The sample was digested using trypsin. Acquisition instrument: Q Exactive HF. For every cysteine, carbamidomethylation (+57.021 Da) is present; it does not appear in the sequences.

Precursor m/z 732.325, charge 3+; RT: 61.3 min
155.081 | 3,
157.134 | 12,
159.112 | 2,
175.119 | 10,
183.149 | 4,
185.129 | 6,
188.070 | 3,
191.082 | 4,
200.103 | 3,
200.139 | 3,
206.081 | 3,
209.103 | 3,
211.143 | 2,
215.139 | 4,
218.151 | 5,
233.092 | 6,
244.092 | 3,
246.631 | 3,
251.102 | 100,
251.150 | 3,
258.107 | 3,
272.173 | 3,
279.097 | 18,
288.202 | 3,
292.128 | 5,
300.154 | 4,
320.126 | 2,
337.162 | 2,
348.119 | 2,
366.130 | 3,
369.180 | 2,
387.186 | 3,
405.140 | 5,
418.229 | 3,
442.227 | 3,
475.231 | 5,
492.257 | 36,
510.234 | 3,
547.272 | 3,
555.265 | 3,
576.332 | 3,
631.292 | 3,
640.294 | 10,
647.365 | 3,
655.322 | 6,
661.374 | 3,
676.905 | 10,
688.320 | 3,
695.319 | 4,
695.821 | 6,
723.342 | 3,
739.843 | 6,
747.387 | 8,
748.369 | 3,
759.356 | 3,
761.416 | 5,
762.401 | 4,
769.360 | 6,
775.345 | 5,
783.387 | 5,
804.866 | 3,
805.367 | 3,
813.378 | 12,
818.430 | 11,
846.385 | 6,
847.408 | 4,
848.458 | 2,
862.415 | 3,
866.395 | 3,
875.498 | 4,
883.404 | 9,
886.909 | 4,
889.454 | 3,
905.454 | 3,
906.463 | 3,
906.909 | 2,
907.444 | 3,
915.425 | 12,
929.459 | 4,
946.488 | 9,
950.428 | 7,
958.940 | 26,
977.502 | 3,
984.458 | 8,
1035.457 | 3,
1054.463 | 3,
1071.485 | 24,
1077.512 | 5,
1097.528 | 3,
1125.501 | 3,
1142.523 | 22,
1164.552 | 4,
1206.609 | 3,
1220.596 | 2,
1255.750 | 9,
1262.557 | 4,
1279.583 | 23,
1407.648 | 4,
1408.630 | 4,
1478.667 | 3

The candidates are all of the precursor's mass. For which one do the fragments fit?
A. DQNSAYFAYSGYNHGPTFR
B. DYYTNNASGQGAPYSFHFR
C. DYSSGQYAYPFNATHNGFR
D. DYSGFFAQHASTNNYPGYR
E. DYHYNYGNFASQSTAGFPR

Best fit: D
Ion types: b and y; matched: 2 for A, 3 for B, 5 for C, 20 for D and 4 for E.

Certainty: 0.99
Annotation: 251.102 is a(2), 492.257 is y(4), 958.940 is y(17)++, 1071.485 is y(9), 1279.583 is y(11), 1142.523 is y(10), 279.097 is b(2), 813.378 is y(14)++, 915.425 is y(16)++, 640.294 is y(11)++, 175.119 is y(1), 883.404 is y(7), 984.458 is y(8), 950.428 is y(17)-NH3++, 655.322 is y(5), 739.843 is y(13)++, 769.360 is y(6), 695.821 is y(12)-H2O++ iso1, 475.231 is y(4)-NH3, 405.140 is b(4)-H2O, 292.128 is internal SGF, 1407.648 is y(12), 886.909 is y(15)++, 1262.557 is y(11)-NH3, 695.319 is y(12)-H2O++, 805.367 is y(14)-NH3++ iso1, 1478.667 is y(13), 209.103 is internal HA, 155.081 is internal PG, 366.130 is b(3), 631.292 is y(11)-H2O++, 1054.463 is y(9)-NH3, 200.103 is internal AQ, 246.631 is y(4)++, 804.866 is y(14)-NH3++, 1125.501 is y(10)-NH3, 348.119 is b(3)-H2O, 906.909 is y(16)-NH3++, 337.162 is internal AQH